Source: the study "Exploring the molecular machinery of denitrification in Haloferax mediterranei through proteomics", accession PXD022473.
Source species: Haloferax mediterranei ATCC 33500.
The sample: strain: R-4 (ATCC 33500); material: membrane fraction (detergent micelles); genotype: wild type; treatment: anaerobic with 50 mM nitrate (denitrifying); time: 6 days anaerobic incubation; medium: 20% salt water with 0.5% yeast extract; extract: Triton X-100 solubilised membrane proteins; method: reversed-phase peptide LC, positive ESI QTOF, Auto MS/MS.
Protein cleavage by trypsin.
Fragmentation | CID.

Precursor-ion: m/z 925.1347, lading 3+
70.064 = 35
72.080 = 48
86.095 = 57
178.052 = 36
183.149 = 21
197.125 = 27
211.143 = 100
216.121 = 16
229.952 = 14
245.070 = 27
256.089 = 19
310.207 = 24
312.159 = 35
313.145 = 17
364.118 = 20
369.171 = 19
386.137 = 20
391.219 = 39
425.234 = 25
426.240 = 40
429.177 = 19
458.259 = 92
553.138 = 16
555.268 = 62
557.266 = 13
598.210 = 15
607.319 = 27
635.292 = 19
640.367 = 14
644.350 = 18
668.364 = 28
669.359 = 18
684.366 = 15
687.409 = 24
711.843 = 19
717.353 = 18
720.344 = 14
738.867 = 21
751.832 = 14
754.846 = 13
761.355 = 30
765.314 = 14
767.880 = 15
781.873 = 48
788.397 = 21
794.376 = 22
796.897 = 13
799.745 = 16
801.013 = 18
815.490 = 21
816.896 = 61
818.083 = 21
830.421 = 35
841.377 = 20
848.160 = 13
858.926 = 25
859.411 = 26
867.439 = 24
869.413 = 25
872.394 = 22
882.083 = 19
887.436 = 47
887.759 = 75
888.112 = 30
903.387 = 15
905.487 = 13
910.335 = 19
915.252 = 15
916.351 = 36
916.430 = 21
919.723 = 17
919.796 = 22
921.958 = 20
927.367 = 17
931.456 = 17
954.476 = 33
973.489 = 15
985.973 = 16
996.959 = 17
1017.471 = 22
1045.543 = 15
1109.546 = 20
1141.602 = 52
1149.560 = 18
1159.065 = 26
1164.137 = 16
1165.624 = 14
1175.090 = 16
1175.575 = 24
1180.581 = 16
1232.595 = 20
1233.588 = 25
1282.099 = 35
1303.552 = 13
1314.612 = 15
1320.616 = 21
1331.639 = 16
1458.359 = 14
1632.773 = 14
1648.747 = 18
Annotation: no ion series assigned
Candidate: unknown
Observed mass: 2772.382 Da